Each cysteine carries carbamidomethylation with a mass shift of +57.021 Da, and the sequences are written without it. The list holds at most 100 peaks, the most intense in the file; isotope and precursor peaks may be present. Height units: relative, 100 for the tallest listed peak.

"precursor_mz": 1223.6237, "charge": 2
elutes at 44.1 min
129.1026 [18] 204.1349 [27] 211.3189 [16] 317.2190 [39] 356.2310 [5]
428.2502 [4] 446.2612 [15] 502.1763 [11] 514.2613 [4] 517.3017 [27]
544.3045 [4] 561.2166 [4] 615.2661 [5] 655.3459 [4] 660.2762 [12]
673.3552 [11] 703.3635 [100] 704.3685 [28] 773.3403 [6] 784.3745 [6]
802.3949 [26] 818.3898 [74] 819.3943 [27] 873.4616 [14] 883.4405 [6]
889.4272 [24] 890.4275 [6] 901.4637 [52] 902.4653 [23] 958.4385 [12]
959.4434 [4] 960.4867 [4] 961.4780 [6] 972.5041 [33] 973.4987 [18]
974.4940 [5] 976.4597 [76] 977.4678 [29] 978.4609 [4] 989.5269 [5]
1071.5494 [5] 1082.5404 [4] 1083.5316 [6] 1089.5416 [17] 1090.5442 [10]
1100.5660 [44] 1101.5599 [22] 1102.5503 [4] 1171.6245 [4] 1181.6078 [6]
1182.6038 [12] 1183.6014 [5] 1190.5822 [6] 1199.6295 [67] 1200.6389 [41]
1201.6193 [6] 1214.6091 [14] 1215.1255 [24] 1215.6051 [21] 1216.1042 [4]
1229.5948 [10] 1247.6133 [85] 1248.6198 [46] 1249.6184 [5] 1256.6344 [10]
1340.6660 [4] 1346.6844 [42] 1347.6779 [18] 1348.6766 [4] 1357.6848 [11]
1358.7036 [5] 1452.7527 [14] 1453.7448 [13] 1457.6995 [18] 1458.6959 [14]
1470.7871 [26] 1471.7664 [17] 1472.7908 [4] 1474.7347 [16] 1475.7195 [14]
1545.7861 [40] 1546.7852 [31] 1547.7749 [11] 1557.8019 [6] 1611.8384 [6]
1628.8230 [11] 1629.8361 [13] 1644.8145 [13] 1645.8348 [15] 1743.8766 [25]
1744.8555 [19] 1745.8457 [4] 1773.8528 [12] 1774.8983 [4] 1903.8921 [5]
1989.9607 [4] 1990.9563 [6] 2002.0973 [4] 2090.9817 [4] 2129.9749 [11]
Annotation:
129.1026	y1-H2O
204.1349	y2
317.2190	y3
356.2310	b3
428.2502	y4-H2O
446.2612	y4
517.3017	y5
544.3045	b5
655.3459	b6-H2O
673.3552	b6
703.3635	y7
704.3685	y7 isotope
784.3745	b7-H2O
802.3949	b7
818.3898	y8
819.3943	y8 isotope
883.4405	b8-H2O
889.4272	y9
890.4275	y9 isotope
901.4637	b8
902.4653	b8 isotope
958.4385	y10-H2O
959.4434	y10-H2O isotope
972.5041	b9
973.4987	b9 isotope
974.4940	b9 2nd isotope
976.4597	y10
977.4678	y10 isotope
1071.5494	y11-H2O
1082.5404	b10-H2O
1083.5316	b10-NH3
1089.5416	y11
1090.5442	y11 isotope
1100.5660	b10
1101.5599	b10 isotope
1181.6078	b11-H2O
1182.6038	b11-NH3
1183.6014	b11-NH3 isotope
1190.5822	y12
1199.6295	b11
1200.6389	b11 isotope
1214.6091	prec-H2O++
1215.1255	prec-NH3++
1229.5948	y13-H2O
1247.6133	y13
1248.6198	y13 isotope
1249.6184	y13 2nd isotope
1256.6344	b12
1340.6660	b13-NH3
1346.6844	y14
1347.6779	y14 isotope
1348.6766	y14 2nd isotope
1357.6848	b13
1452.7527	b14-H2O
1453.7448	b14-H2O isotope
1457.6995	y15-NH3
1458.6959	y15-NH3 isotope
1470.7871	b14
1474.7347	y15
1545.7861	y16
1546.7852	y16 isotope
1557.8019	b15
1611.8384	b16-NH3
1628.8230	b16
1629.8361	b16 isotope
1644.8145	y17
1743.8766	b17
1773.8528	y18
1989.9607	y20
1990.9563	y20 isotope
2090.9817	y21
Putative IDs:
1. KINTSEEVAQVGTISAN(deam)GEAEIGK (confident)
Modifications: deamidation on N17; Theoretical neutral mass: 2445.2235 Da; Precursor error: +3.8 ppm; Matched intensity: 86%; Bonds covered: 19 of 23; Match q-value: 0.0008; Protein's organism: Brucella abortus; Observed mass: 2445.233 Da; Order not fixed by the main ion series: K1-N3, G18-E19, G23-K24

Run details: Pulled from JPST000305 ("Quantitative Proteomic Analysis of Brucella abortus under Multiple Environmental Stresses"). This sample is of Brucella abortus origin. Sample details: strain: 104-M; material: cells. Protein digestion was performed with trypsin. Measurements were performed with Q Exactive as the instrument.